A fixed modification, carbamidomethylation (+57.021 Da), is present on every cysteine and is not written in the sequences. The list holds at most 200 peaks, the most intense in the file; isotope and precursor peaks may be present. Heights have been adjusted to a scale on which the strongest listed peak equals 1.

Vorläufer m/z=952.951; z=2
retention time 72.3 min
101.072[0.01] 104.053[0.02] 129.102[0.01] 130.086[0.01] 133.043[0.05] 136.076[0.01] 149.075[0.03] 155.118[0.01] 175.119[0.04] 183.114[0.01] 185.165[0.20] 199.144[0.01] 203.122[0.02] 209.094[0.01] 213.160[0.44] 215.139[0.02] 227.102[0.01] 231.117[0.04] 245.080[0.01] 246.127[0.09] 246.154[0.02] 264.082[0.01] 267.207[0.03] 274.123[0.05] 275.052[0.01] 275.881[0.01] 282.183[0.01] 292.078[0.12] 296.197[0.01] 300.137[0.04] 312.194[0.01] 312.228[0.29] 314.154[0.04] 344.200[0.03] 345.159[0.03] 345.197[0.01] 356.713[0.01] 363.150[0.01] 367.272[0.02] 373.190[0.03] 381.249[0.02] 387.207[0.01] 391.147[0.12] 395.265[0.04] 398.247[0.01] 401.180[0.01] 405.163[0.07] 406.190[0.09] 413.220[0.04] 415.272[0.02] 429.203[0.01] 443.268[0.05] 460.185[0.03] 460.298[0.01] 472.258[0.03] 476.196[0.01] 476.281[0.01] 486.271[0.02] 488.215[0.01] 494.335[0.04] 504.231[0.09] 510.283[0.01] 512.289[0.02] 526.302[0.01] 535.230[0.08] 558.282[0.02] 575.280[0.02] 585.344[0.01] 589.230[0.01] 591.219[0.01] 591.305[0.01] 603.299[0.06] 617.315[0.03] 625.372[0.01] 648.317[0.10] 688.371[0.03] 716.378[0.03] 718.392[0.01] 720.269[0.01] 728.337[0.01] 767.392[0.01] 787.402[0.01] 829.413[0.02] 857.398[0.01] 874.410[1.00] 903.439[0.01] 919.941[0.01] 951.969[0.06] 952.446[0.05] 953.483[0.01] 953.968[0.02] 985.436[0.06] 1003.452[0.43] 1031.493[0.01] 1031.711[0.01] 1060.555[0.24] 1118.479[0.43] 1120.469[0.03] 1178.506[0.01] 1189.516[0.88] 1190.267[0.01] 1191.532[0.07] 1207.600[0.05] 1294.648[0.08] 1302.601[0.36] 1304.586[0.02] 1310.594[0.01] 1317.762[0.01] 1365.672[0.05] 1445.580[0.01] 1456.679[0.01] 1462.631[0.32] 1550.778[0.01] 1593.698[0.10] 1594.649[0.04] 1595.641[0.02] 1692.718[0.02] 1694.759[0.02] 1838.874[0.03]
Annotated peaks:
104.05: imm(M)
133.04: imm(C(cam))
175.12: y1
185.17: a2
199.14: internal VV
203.12: internal VM-CO
209.09: internal EP-H2O
213.16: b2
227.10: internal EP
231.12: internal VM
246.13: internal CI-CO
246.15: y2
264.08: internal MC-CO
274.12: internal CI
292.08: internal MC
312.23: b3
345.16: internal CIA
391.15: internal VMC
405.16: internal MCI
406.19: y3
415.27: a4
443.27: b4
460.19: internal CIAD
504.23: internal VMCI
535.23: y4
603.30: b5
648.32: y5
716.38: b6
874.41: y7
985.44: y8-H2O
1003.45: y8
1031.49: b9
1118.48: y9
1189.52: y10
1302.60: y11
1462.63: y12
Putative peptide: LVVMCIADEPELECAR (99%)
Modifications: only the fixed ones
Chemical formula: C79H133N21O27S3
Theoretical neutral mass: 1903.8842 Da
Intensity explained: 75%
Taxon: Drosophila melanogaster
Order not fixed by the main ion series: L1-V2, P10-E11

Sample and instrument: Source species: Drosophila melanogaster. Sample conditions: strain: w1118; material: sperm from seminal vesicles; time: 7 days old; medium: cornmeal medium. Digest: trypsin. Acquired on Q Exactive.